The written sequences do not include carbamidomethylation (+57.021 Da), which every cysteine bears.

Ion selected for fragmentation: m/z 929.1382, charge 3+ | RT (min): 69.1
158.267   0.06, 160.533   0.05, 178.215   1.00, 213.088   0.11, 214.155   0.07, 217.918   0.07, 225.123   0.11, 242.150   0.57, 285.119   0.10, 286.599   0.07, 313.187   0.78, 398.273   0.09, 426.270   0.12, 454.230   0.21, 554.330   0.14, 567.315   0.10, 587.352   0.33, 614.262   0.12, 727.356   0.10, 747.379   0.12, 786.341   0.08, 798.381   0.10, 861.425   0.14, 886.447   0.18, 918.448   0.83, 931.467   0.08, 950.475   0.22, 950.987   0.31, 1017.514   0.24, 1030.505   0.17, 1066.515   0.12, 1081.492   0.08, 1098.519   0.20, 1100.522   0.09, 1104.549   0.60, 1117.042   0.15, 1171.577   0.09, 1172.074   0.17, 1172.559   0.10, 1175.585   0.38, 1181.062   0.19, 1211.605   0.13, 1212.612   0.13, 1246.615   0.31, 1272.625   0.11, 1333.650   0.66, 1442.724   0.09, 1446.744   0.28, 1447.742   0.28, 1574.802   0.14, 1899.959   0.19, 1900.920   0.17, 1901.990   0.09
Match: IQALQTACPDLQLSAASVGNCPTK(+114.04)K
Assignment confidence: 0.99
Next best: none found
Mods: a diglycine remnant of ubiquitin on K24 | Calculated monoisotopic mass: 2784.3898 Da | Precursor error: +1.0 ppm | Bond coverage: 18 of 24 | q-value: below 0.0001 | Stretches of unproven order: I1-Q2, T6-A7, P9-D10, P22-K25
Peaks accounted for:
mz,ion
213.088,int(PD)
214.155,a2
225.123,b2-NH3
242.150,b2
313.187,b3
426.270,b4
454.230,int(PDLQ)
554.330,b5
567.315,int(PDLQL)
587.352,y4
747.379,y5
861.425,y6
886.447,b8
918.448,y7
950.475,y17(2+)
1017.514,y8
1030.505,y18(2+)
1081.492,b10-NH3
1098.519,b10
1104.549,y9
1171.577,y21-H2O(2+)
1172.074,y21-H2O(2+) M+1
1175.585,y10
1211.605,b11
1212.612,b11 M+1
1246.615,y11
1272.625,y23(2+)
1333.650,y12
1446.744,y13
1447.742,y13 M+1
1574.802,y14
1899.959,y17

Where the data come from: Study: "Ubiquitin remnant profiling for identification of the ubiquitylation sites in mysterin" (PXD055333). The sample analysed here came from Homo sapiens. Recorded for this sample: strain: HEK293T; material: cells; genotype: mysterin RING finger and ATPase mutant (H4014N/K2426A/K2775A) overexpression; extract: K-ε-GG ubiquitin remnant peptide enrichment. The digest was prepared with trypsin. The fragmentation method was HCD, and the measurements were made on Orbitrap Fusion Lumos.